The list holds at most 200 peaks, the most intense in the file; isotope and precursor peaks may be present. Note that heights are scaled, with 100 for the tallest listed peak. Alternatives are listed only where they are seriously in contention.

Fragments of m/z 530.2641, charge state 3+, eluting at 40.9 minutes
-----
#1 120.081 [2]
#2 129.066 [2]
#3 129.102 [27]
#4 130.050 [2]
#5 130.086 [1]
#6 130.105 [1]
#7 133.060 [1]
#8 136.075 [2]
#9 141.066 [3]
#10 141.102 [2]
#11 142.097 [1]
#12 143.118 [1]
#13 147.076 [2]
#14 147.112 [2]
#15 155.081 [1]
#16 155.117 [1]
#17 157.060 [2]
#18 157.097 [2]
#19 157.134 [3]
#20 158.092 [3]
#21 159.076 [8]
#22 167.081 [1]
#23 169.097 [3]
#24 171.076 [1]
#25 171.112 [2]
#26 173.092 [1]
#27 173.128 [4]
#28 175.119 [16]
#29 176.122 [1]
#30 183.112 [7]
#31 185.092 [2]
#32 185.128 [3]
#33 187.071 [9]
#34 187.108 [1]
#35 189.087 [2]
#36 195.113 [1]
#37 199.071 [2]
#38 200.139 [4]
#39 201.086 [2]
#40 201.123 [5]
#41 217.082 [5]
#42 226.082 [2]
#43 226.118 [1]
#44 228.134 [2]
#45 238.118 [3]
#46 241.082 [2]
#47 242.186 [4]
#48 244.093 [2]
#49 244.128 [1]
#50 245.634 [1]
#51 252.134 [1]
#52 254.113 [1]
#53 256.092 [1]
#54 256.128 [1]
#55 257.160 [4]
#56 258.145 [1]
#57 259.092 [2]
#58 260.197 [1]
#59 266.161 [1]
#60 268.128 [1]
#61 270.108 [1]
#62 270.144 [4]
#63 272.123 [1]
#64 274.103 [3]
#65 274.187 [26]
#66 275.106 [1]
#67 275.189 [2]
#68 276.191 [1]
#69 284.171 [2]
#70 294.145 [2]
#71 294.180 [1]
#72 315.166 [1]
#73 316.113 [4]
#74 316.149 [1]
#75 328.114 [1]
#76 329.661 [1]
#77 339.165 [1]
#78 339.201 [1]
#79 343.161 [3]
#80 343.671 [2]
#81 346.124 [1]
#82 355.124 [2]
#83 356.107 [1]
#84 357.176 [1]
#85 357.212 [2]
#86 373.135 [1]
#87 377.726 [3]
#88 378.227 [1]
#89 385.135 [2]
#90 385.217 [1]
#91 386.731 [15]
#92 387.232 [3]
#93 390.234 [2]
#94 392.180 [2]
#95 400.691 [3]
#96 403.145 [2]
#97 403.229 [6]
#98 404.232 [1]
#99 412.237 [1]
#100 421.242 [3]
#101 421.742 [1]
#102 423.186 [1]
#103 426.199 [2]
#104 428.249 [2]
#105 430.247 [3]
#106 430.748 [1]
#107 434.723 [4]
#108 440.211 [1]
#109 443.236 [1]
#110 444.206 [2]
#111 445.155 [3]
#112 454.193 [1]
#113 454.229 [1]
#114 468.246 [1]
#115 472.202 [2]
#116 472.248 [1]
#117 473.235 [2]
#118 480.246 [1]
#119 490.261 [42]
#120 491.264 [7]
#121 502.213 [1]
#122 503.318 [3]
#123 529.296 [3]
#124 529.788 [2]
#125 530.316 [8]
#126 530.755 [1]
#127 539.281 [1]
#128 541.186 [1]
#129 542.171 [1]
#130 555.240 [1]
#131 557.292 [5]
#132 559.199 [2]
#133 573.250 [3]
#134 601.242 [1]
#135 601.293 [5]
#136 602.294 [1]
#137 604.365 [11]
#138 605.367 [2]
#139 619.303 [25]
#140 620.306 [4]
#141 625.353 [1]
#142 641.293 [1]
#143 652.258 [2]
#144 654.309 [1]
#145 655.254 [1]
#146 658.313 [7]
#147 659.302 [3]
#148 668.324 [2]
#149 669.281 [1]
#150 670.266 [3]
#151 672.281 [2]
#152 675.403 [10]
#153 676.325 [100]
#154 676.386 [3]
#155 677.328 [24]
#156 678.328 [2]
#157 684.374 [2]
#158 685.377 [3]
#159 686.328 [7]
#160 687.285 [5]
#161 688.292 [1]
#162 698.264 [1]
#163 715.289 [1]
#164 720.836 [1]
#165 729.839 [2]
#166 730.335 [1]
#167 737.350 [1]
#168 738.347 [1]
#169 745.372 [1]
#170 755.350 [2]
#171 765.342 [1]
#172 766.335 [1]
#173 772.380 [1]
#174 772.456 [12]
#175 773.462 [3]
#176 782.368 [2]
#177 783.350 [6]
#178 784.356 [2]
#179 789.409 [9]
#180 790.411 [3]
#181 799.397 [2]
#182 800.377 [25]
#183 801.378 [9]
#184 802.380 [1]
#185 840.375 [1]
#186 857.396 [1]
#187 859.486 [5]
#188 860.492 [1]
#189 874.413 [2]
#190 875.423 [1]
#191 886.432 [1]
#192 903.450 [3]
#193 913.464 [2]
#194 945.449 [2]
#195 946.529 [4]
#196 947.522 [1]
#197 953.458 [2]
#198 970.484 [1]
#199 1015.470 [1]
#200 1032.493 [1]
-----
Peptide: IKDAEENLGESEVR
Confidence: secure, 98%
Modifications: none
Elemental formula: C65H109N19O27
Calculated monoisotopic mass: 1587.7740 Da
Precursor mass error: -2.2 ppm
Matched intensity: 62%
From protein: 26S proteasome regulatory subunit RPN7 (AXG93_2018s1130, A0A176WFP0)
Location: 90-103
Species: Marchantia polymorpha
Neutral mass: 1587.770 Da
Order taken from the database: none
Annotated peaks: 676.33 (y6+), 490.26 (y4+), 274.19 (y2+), 800.38 (b7+), 619.30 (y5+), 677.33 (y6+ isotope), 175.12 (y1+), 789.41 (y7+), 187.07 (internal DA), 801.38 (b7+ isotope), 159.08 (internal DA-CO), 686.33 (b6+), 491.26 (y4+ isotope), 783.35 (b7-NH3+), 403.23 (y3+), 557.29 (b5+), 601.29 (y5-H2O+), 217.08 (internal ES), 257.16 (y2-NH3+), 316.11 (internal DAE), 620.31 (y5+ isotope), 270.14 (b5-H2O++), 200.14 (internal NL-CO), 242.19 (b2+), 274.10 (internal GES), 158.09 (y1-NH3+), 659.30 (y6-NH3+), 529.30 (a5+), 445.16 (internal DAEE), 903.45 (y8+), 400.69 (b7++), 790.41 (y7+ isotope), 226.08 (internal EN-H2O), 392.18 (b7-NH3++), 678.33 (y6+ 2nd isotope), 782.37 (b7-H2O+), 244.09 (internal EN), 189.09 (internal ES-CO), 668.32 (b6-H2O+), 199.07 (internal ES-H2O), 357.21 (b3+), 403.15 (internal GESE), 444.21 (internal KDAE), 953.46 (b9-NH3+), 171.11 (internal LG), 241.08 (internal EE-H2O), 275.19 (y2+ isotope), 428.25 (b4+), 228.13 (internal NL), 784.36 (b7-NH3+ isotope), 355.12 (internal EEN-H2O), 259.09 (internal EE), 201.09 (internal AE), 729.84 (y13-NH3++), 473.24 (y4-NH3+), 343.67 (b6++), 913.46 (b8+), 602.29 (y5-H2O+ isotope), 245.63 (y4++), 329.66 (y6-H2O++), 315.17 (internal KDA), 373.14 (internal EEN), 472.25 (y4-H2O+), 385.22 (y3-H2O+), 738.35 (y13++), 173.09 (internal AE-CO), 328.11 (internal ESE-H2O), 256.09 (internal GES-H2O), 772.38 (y7-NH3+), 970.48 (b9+), 539.28 (b5-H2O+), 176.12 (y1+ isotope), 357.18 (internal ENL), 244.13 (internal KD), 1032.49 (y9+), 730.34 (y13-NH3++ isotope), 339.20 (b3-H2O+), 316.15 (internal SEV), 802.38 (b7+ 2nd isotope), 346.12 (internal ESE), 275.11 (internal GES isotope), 886.43 (y8-NH3+), 143.12 (internal LG-CO), 339.17 (internal ENL-H2O), 1015.47 (y9-NH3+), 404.23 (y3+ isotope)

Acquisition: The sample was prepared from Marchantia polymorpha. Protease used: trypsin. The instrument in this experiment was Orbitrap Exploris 480; ions were fragmented by HCD.